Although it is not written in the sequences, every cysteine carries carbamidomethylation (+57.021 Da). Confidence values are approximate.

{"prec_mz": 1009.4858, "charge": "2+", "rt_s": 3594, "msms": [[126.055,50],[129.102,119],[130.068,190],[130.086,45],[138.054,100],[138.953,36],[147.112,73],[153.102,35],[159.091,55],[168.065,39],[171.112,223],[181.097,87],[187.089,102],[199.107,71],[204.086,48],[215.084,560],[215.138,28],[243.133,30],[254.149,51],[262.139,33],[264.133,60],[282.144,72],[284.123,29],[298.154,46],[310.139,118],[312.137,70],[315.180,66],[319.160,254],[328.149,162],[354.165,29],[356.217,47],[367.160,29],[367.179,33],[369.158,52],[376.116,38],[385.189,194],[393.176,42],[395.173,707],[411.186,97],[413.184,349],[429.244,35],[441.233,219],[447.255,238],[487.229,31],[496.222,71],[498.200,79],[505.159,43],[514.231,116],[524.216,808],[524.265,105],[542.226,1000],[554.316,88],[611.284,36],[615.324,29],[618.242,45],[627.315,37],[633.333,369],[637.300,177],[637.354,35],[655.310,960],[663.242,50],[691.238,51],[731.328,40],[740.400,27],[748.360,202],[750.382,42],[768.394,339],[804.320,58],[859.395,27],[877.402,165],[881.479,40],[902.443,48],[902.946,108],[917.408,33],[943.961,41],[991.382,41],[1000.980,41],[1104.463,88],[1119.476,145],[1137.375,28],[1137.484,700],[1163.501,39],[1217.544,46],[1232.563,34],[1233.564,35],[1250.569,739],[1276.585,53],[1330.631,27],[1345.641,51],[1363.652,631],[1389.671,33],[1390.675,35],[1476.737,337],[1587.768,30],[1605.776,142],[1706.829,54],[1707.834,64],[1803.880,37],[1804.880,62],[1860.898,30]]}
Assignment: [Delta:H(2)C(2)]-MGPTELLIEMEDWKGDK
Confidence: 85%
Alternatives: something else (15%)
Mods: an acetaldehyde adduct on the N-terminus
Bond coverage: 15 of 16
Protein match: Fibrinogen beta chain (Fgb, Q8K0E8)
Residues: 325-341
Taxon: Mus musculus
Measured neutral mass: 2016.957 Da
Annotation:
mz,ion
129.102,y1-H2O
130.068,a1
130.086,y1-NH3
147.112,y1
159.091,imm. W
171.112,int(PT-CO)
181.097,int(PT-H2O)
187.089,a2
199.107,int(PT)
215.084,b2
215.138,int(EL-CO)
243.133,int(EL)
262.139,y2
310.139,int(PTE-H2O)
312.137,b3
315.180,int(WK)
319.160,y3
328.149,int(PTE)
356.217,int(ELL)
376.116,int(MED)
385.189,a4
395.173,b4-H2O
413.184,b4
429.244,y4-H2O
441.233,int(PTEL)
447.255,y4
487.229,int(DWKG)
505.159,int(EMED)
514.231,a5
524.216,b5-H2O
542.226,b5
554.316,int(PTELL)
615.324,y5-H2O
627.315,a6
633.333,y5
637.300,b6-H2O
655.310,b6
731.328,y6-NH3
740.400,a7
748.360,y6
750.382,b7-H2O
768.394,b7
859.395,y7-H2O
877.402,y7
881.479,b8
902.443,y15++
1119.476,y9-H2O
1137.484,y9
1232.563,y10-H2O
1233.564,y10-H2O isotope
1250.569,y10
1345.641,y11-H2O
1363.652,y11
1476.737,y12
1587.768,y13-H2O
1605.776,y13
1706.829,y14
1707.834,y14 isotope
1803.880,y15
1804.880,y15 isotope
1860.898,y16

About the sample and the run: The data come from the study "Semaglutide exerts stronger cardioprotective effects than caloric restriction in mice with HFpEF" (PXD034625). The sample under study is from Mus musculus. Experimental condition: material: blood plasma. The protease here was trypsin. Fragmented using HCD.